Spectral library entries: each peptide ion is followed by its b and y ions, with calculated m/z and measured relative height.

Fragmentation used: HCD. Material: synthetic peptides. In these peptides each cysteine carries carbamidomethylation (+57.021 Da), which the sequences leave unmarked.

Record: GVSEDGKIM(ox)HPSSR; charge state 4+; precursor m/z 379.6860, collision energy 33
mass=157.097, height=18 b2+
mass=175.119, height=12 y1+
mass=223.622, height=31 y4++
mass=262.151, height=5 y2+
mass=292.151, height=9 y5++
mass=343.515, height=2 y9+++
mass=349.183, height=22 y3+
mass=365.669, height=4 y6++
mass=381.857, height=2 y10+++
mass=418.864, height=5 b12+++
mass=422.211, height=4 y7++
mass=446.236, height=100 y4+
mass=453.882, height=4 y12+++
mass=486.258, height=4 y8++
mass=514.769, height=13 y9++
mass=572.282, height=20 y10++
mass=583.295, height=34 y5+
mass=627.793, height=3 b12++
mass=636.804, height=2 y11++
mass=730.330, height=10 y6+
mass=843.414, height=7 y7+

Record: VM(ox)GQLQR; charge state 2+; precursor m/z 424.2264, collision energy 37
mass=175.119, height=56 y1+
mass=247.111, height=7 b2+
mass=303.178, height=15 y2+
mass=416.262, height=18 y3+
mass=544.320, height=11 y4+
mass=601.342, height=100 y5+
mass=748.377, height=13 y6+

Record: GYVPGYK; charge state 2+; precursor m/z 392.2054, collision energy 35
mass=147.113, height=52 y1+
mass=221.092, height=40 b2+
mass=310.176, height=33 y2+
mass=367.198, height=23 y3+
mass=464.250, height=100 y4+
mass=563.319, height=24 y5+

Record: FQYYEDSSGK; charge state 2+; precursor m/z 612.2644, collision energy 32
mass=147.113, height=5 y1+
mass=204.134, height=12 y2+
mass=276.134, height=98 b2+
mass=291.166, height=22 y3+
mass=378.198, height=41 y4+
mass=393.169, height=3 y7++
mass=439.198, height=8 b3+
mass=474.701, height=1 y8++
mass=493.225, height=33 y5+
mass=538.730, height=1 y9++
mass=602.261, height=1 b4+
mass=622.268, height=34 y6+
mass=731.304, height=1 b5+
mass=785.331, height=46 y7+
mass=948.395, height=100 y8+
mass=1076.453, height=3 y9+

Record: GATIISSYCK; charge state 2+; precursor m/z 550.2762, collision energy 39
mass=129.066, height=38 b2+
mass=147.113, height=63 y1+
mass=230.114, height=62 b3+
mass=307.143, height=100 y2+
mass=343.198, height=12 b4+
mass=470.207, height=16 y3+
mass=486.247, height=7 y8++
mass=557.239, height=20 y4+
mass=644.271, height=65 y5+
mass=757.355, height=56 y6+
mass=870.439, height=23 y7+

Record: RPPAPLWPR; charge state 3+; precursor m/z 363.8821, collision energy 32
mass=175.119, height=58 y1+
mass=254.161, height=49 b2+
mass=260.156, height=2 b5++
mass=272.172, height=44 y2+
mass=334.698, height=3 y5++
mass=351.214, height=3 b3+
mass=422.251, height=100 b4+
mass=458.251, height=49 y3+
mass=571.335, height=32 y4+
mass=632.388, height=11 b6+
mass=668.388, height=22 y5+

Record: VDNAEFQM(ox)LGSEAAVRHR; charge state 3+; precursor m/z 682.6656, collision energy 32
mass=175.119, height=49 y1+
mass=215.103, height=47 b2+
mass=312.178, height=10 y2+
mass=329.146, height=46 b3+
mass=355.214, height=7 y6++
mass=400.183, height=18 b4+
mass=419.736, height=2 y7++
mass=463.252, height=4 y8++
mass=468.279, height=1 y3+
mass=491.762, height=31 y9++
mass=529.225, height=5 b5+
mass=548.305, height=27 y10++
mass=621.822, height=39 y11++
mass=685.852, height=41 y12++
mass=709.422, height=6 y6+
mass=759.386, height=100 y13++
mass=823.907, height=75 y14++
mass=859.426, height=32 y15++
mass=867.909, height=2 b16++
mass=916.447, height=28 y16++
mass=973.961, height=27 y17++
mass=982.518, height=2 y9+
mass=1095.602, height=2 y10+

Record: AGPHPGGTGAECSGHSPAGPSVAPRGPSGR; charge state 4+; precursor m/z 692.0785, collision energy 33
mass=129.066, height=5 b2+
mass=175.119, height=9 y1+
mass=226.119, height=8 b3+
mass=363.178, height=33 b4+
mass=569.310, height=5 y12++
mass=611.964, height=7 y19+++
mass=653.355, height=100 y14++
mass=675.321, height=6 b8+
mass=687.286, height=17 b15++
mass=696.871, height=66 y15++
mass=730.802, height=22 b16++
mass=765.400, height=12 y16++
mass=769.361, height=12 y25+++
mass=793.911, height=11 y17++
mass=801.712, height=84 y26+++
mass=803.379, height=8 b10+
mass=837.427, height=7 y18++
mass=847.398, height=26 y27+++
mass=917.442, height=6 y19++
mass=932.422, height=7 b11+
mass=981.964, height=5 y20++
mass=1236.506, height=7 b14+

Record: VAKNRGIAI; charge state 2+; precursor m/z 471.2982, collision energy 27
mass=132.102, height=19 y1+
mass=171.113, height=34 b2+
mass=203.139, height=30 y2+
mass=285.180, height=3 b5++
mass=299.208, height=2 b3+
mass=313.690, height=2 b6++
mass=370.232, height=27 b7++
mass=386.245, height=87 y7++
mass=405.751, height=54 b8++
mass=413.251, height=4 b4+
mass=421.764, height=100 y8++
mass=529.346, height=4 y5+
mass=569.352, height=14 b5+
mass=626.373, height=7 b6+
mass=643.389, height=52 y6+
mass=739.457, height=35 b7+
mass=771.484, height=77 y7+
mass=810.494, height=22 b8+
mass=842.521, height=41 y8+

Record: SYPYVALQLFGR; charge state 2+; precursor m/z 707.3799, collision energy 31
mass=175.119, height=9 y1+
mass=232.140, height=14 y2+
mass=251.103, height=13 b2+
mass=348.155, height=10 b3+
mass=379.209, height=12 y3+
mass=492.293, height=12 y4+
mass=582.332, height=100 y10++
mass=620.352, height=29 y5+
mass=733.436, height=36 y6+
mass=804.473, height=80 y7+
mass=903.541, height=65 y8+
mass=1066.604, height=30 y9+
mass=1163.657, height=47 y10+

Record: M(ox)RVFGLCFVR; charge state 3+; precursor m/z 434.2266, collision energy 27
mass=175.119, height=12 y1+
mass=202.110, height=1 b3++
mass=211.132, height=2 y3++
mass=274.187, height=15 y2+
mass=275.644, height=1 b4++
mass=291.147, height=18 y4++
mass=304.155, height=5 b5++
mass=347.689, height=3 y5++
mass=360.697, height=1 b6++
mass=403.212, height=7 b3+
mass=421.256, height=56 y3+
mass=440.712, height=1 b7++
mass=449.734, height=1 y7++
mass=550.281, height=6 b4+
mass=577.319, height=1 y9++
mass=581.286, height=100 y4+
mass=607.302, height=80 b5+
mass=694.370, height=6 y5+
mass=720.386, height=30 b6+
mass=751.392, height=9 y6+
mass=880.417, height=2 b7+
mass=898.460, height=1 y7+
mass=1027.485, height=1 b8+